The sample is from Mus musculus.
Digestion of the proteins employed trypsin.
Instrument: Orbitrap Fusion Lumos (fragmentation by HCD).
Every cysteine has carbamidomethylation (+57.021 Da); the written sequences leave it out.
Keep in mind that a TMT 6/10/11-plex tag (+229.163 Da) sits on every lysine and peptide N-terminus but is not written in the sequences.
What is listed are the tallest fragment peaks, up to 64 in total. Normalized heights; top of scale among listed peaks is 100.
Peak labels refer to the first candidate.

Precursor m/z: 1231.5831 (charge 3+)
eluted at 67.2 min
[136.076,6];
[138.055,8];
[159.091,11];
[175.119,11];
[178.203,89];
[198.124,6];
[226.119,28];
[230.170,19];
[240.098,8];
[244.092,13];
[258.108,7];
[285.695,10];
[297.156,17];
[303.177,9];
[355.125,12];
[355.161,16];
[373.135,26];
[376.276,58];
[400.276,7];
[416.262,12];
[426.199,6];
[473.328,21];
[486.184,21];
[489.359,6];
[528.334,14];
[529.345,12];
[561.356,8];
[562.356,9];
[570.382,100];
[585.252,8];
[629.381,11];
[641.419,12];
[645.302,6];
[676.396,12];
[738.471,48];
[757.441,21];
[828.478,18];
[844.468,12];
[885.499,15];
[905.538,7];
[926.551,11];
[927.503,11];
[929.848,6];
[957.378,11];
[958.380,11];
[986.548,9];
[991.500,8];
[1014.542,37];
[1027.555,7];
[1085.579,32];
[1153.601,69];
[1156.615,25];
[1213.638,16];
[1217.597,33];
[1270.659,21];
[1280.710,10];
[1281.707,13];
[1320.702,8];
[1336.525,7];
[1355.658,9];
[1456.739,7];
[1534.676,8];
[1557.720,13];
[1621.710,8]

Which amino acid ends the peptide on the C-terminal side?
Residue: arginine (R).

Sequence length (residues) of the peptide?
32 residues.

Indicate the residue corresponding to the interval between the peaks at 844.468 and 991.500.
The spacing of 147.032 matches methionine (M) with oxidation, whose residue mass is 147.035.

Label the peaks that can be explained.
y1 175.119 | y2 303.177 | y3 416.262 | y4 529.345 | y6 844.468 | y7 991.500 | y9 1217.597 | y12 1534.676 | y13 1621.710 | b2 400.276 | b3 528.334 | b4 629.381 | b5 757.441 | b6 828.478 | b7 885.499 | b8 1014.542 | b9 1085.579 | b10 1156.615 | b11 1213.638 | b12 1270.659 | b13 1456.739 | y7-CH4SO 927.503 | y9-CH4SO 1153.601 | y11-CH4SO 1355.658 | y13-CH4SO 1557.720 | a8 986.548 | internal-AGE-H2O 240.098 | internal-AGE 258.108 | immonium W 159.091 | intact tag 230.170

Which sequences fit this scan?
VAQTQAGEAAGGWTGQESLSDSDPEM[Oxidation]WELLQR [very strong, 99%]

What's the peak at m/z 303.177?
m/z 303.177 is identified as y2, representing the last 2 residues (QR), charge 1+.

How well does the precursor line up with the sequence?
Calculated m/z: 1231.5827; error: +0.3 ppm.

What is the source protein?
Serine hydroxymethyltransferase, mitochondrial (Shmt2, Q9CZN7), residues 31 to 62.